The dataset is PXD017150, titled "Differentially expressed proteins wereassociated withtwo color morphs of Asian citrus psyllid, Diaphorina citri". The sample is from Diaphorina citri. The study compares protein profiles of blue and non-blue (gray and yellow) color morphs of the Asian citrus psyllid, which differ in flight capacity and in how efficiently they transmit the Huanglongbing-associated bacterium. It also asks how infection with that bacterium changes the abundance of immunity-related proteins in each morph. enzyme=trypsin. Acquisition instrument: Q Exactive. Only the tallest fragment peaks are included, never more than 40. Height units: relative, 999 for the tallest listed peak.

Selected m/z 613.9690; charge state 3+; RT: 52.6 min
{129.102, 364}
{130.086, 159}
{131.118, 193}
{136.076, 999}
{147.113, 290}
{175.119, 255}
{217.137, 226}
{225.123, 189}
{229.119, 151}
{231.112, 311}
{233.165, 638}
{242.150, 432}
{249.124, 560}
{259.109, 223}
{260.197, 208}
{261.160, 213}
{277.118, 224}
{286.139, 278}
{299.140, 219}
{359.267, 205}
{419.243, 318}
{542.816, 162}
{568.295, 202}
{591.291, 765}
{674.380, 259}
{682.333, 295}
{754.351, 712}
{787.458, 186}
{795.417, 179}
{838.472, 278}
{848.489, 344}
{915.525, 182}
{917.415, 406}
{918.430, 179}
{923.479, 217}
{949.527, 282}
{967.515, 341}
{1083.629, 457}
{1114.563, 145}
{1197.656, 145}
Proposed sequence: MLSHVNLQYYGDMIR
Certainty: 0.99
Calculated monoisotopic mass: 1838.8808 Da
Error: +2.4 ppm
Explained intensity: 37%
Bond coverage: 8 of 14
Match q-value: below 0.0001
Fragment annotation: immonium Y at 136.076; y1 at 175.119; a2 at 217.137; y3 at 419.243; b5 at 568.295; y5 at 591.291; b6 at 682.333; y6 at 754.351; b7 at 795.417; y7 at 917.415; b8 at 923.479